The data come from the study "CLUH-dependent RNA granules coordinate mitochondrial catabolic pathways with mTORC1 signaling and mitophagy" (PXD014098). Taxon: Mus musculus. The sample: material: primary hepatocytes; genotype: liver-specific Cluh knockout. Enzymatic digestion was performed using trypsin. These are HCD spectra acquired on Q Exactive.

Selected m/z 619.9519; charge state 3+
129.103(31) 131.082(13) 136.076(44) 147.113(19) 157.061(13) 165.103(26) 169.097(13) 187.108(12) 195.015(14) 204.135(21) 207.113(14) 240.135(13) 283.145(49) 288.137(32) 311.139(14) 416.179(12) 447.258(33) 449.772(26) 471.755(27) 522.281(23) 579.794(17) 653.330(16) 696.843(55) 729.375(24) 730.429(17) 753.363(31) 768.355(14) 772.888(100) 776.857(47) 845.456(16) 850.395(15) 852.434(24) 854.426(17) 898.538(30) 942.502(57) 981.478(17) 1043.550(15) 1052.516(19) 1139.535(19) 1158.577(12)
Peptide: GTFC(cam)SFDTPDEAIRNK
Assignment confidence: very high
Modifications: carbamidomethylation on C4
Monoisotopic mass: 1856.8363 Da
Matched intensity: 41%
Bonds covered: 11 of 15
Taxon: Mus musculus
Order taken from the database: G1-T2, E11-R14
Ion assignments:
mz,ion
147.113,y1 +K
131.082,y2 2+ +N
730.429,y6
845.456,y7 +D
942.502,y8 +P
471.755,y8 2+
1043.550,y9 +T
522.281,y9 2+
1158.577,y10 +D
579.794,y10 2+
653.330,y11 2+ +F
696.843,y12 2+ +S
776.857,y13 2+ +C(cam)
850.395,y14 2+ +F
129.103,y1-H2O
288.137,b3-H2O